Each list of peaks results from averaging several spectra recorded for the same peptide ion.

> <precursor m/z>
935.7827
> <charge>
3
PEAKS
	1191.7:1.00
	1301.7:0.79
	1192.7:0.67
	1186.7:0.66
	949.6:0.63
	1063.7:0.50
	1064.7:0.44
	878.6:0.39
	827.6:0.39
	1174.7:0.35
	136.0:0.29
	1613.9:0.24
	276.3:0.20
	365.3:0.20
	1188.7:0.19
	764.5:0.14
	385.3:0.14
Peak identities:
| m/z | ion |
|---|---|
| 1186.7 | y10+ |
| 1301.7 | y11+ |
| 1613.9 | y14+ |
| 878.6 | b9+ |
| 949.6 | b10+ |
| 276.3 | b3-H2O+ |
| 365.3 | b8-H2O++ |
| 1174.7 | b13-H2O+ |
Top hit: HVGPGVLSMAN(deam)AGPNTN(deam)GSQFFIC(cam)TVK (confidence 45%); or HVGPGVLSMANAGPN(deam)TN(deam)GSQFFIC(cam)TVK (confidence 10%)
The fragments leave the site open.

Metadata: Organism(s): Zea mays. Fragmentation by HCD. Fragments were measured at unit resolution, so match them within 0.5 m/z.